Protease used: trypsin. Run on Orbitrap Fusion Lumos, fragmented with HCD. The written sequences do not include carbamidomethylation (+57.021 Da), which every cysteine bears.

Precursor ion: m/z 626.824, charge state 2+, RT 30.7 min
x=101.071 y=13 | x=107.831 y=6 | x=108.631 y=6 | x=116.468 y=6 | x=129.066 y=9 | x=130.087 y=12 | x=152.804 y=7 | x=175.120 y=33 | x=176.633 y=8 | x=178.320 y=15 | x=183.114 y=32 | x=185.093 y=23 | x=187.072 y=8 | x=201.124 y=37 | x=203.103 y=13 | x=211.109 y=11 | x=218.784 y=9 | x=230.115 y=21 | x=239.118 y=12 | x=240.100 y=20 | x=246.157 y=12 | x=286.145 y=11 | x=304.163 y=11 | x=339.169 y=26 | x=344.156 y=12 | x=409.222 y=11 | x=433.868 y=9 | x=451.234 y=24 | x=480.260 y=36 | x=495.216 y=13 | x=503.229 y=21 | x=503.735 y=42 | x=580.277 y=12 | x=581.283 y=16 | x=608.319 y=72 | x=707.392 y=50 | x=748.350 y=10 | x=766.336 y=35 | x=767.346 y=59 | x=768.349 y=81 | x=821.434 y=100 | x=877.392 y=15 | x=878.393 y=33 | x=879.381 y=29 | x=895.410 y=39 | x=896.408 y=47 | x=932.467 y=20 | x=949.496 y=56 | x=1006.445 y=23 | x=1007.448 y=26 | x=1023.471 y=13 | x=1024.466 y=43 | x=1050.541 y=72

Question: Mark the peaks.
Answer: y1+ +R at 175.12 | y2+ +A at 246.16 | y3+ +Y at 409.22 | y4+ +A at 480.26 | y5+ +Q at 608.32 | y6+ +V at 707.39 | y7+ +N at 821.43 | y8+ +Q at 949.50 | y9+ +T at 1050.54 | b2+ +TT at 203.10 | y8-NH3+ at 932.47 | b2-H2O+ at 185.09 | b3-H2O+ at 286.15 | internal TQN at 344.16 | immonium Q at 101.07

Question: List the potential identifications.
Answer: {"TTTQNVQAYAR": 0.99}

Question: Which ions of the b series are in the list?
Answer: b2.

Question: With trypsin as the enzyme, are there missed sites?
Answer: There are none.

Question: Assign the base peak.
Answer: m/z 821.434 is labelled y7+, which refers to the last 7 residues (NVQAYAR), charge 1+.

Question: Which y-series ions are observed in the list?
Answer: y1, y2, y3, y4, y5, y6, y7, y8 and y9.